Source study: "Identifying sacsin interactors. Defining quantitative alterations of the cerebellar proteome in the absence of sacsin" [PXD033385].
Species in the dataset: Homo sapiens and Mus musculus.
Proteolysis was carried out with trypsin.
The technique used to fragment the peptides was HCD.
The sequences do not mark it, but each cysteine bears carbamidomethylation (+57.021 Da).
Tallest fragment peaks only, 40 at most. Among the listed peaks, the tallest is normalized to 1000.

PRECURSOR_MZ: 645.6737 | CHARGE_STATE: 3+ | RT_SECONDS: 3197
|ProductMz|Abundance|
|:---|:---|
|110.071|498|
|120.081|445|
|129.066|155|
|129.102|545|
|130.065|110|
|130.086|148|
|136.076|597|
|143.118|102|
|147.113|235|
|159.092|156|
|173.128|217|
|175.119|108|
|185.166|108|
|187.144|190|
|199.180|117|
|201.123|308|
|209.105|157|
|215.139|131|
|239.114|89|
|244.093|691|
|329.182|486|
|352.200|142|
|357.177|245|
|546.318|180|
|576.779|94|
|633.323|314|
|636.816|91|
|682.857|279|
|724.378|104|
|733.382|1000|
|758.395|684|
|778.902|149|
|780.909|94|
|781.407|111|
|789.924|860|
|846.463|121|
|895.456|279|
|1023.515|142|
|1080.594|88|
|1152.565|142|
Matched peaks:
733.382	y12++
789.924	y13++
244.093	b3+
758.395	y6+
129.102	y1-H2O+
110.071	Imm-H
329.182	a4+
633.323	y10++
201.123	int TV
682.857	y11++
895.456	y7+
357.177	b4+
147.113	y1+
173.128	int TV-CO
187.144	int IT-CO
546.318	y4+
159.092	Imm-W
129.066	b2+
130.086	y1-NH3+
1023.515	y8+
1152.565	y9+
215.139	int IT
846.463	y14++
781.407	y13-NH3++
724.378	y12-H2O++
780.909	y13-H2O++
576.779	y9++
Best hit: AGDIITVLEQHPDGRWK
ID confidence: high
Modifications: none
Molecular formula: C86H135N25O26
Calculated monoisotopic mass: 1934.0010 Da
Bonds covered: 12 of 16
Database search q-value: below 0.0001
Observed mass: 1933.999 Da
Residues the ladder does not order: A1-G2, P12-D13, G14-W16